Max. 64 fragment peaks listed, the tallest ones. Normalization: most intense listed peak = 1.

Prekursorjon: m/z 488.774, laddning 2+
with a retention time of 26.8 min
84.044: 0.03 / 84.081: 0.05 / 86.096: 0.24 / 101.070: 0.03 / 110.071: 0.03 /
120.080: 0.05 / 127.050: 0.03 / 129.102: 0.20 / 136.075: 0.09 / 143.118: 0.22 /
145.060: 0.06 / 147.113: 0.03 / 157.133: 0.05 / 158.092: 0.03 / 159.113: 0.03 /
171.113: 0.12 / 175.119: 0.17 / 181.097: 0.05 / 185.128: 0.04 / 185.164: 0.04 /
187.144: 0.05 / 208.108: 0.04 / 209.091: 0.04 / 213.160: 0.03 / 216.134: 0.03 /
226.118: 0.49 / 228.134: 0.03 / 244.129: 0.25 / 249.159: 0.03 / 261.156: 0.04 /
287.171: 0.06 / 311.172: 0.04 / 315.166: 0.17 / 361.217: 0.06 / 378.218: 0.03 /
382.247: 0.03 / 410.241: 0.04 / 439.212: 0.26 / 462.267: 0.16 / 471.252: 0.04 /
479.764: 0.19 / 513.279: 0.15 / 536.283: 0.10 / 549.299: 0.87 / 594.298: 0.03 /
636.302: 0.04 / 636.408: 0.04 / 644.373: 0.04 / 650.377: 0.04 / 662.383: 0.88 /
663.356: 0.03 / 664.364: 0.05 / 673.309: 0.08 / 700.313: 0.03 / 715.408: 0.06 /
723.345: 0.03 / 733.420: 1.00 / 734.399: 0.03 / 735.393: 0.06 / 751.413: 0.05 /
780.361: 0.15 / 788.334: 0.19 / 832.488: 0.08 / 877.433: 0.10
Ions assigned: 86.096 (imm(L/I)), 127.050 (b2-18), 143.118 (int(VA-28)), 145.060 (b2), 157.133 (int(AL-28)), 158.092 (y1-17), 171.113 (int(VA)), 175.119 (y1), 185.128 (int(AL)), 216.134 (a3), 226.118 (b3-18), 244.129 (b3), 287.171 (a4), 315.166 (b4), 361.217 (y3), 410.241 (b5-18), 462.267 (y4), 479.764 (parent-18^2+), 549.299 (y5), 644.373 (y6-18), 662.383 (y6), 715.408 (y7-18), 733.420 (y7), 832.488 (y8)
Best candidate: GSVALSTSVR
How sure: 0.99
Modifications: none; Molecular formula: C40H73N13O15; Calculated monoisotopic mass: 975.5349 Da; Backbone bonds with an ion: 7 of 9; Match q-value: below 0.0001; Source protein: PhoD-like phosphatase metallophosphatase domain-containing protein (TGME49_252380, S8GTI2); Protein positions: 1208-1217; Organism: Toxoplasma gondii; Precursor neutral mass: 975.533 Da; Stretches of unproven order: G1-S2, S8-V9

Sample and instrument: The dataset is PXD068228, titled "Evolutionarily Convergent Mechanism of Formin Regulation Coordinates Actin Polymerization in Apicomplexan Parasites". The specimen is from Toxoplasma gondii ME49. Proteins were cut into peptides with trypsin. MS instrument: Orbitrap Eclipse.